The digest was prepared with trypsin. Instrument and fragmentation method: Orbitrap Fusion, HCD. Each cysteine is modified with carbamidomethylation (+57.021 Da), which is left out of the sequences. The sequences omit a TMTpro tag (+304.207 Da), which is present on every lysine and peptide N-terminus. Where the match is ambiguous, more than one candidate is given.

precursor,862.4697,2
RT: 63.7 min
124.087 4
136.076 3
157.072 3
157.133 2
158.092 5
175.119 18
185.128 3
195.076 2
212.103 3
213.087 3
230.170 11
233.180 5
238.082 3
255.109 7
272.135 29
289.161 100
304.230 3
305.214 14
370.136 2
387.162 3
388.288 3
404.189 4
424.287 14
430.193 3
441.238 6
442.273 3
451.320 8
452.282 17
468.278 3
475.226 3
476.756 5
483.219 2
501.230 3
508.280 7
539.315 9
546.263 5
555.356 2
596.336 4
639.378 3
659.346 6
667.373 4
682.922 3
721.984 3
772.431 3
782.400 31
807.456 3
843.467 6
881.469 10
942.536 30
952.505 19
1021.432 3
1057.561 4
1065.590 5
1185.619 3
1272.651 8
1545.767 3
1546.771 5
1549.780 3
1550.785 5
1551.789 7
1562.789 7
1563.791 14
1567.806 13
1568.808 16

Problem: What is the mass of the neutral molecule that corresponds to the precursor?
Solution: A neutral mass of 1722.925 Da follows from (m/z − 1.00728) × 2.

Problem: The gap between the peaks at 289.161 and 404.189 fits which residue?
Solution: Between the peaks lies a gap of 115.028, matching aspartate (D), for which the residue mass is 115.027.

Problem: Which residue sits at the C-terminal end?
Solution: Arginine, i.e. R.

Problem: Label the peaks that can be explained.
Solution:
175.12 → y1
289.16 → y2
404.19 → y3
475.23 → y4
546.26 → y5
659.35 → y6
772.43 → y7
843.47 → y8
942.54 → y9
1057.56 → y10
1185.62 → y12
1272.65 → y13
452.28 → b1
539.32 → b2
596.34 → b3
667.37 → b4
782.40 → b5
881.47 → b6
952.51 → b7
1065.59 → b8
158.09 → y1-17
272.14 → y2-17
387.16 → y3-17
424.29 → a1
639.38 → a4
157.13 → int(AI-28)
185.13 → int(AI)
305.21 → tag ion

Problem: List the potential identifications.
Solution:
1. FSGADVAILAADNR: 99%

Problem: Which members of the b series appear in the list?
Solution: b1, b2, b3, b4, b5, b6, b7 and b8.

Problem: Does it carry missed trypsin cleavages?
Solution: No site was missed.

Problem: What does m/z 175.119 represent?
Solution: Assignment for m/z 175.119: y1, i.e. the last residue (R), charge 1+.

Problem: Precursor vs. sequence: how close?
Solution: Error +1.3 ppm vs. calculated m/z 862.4685.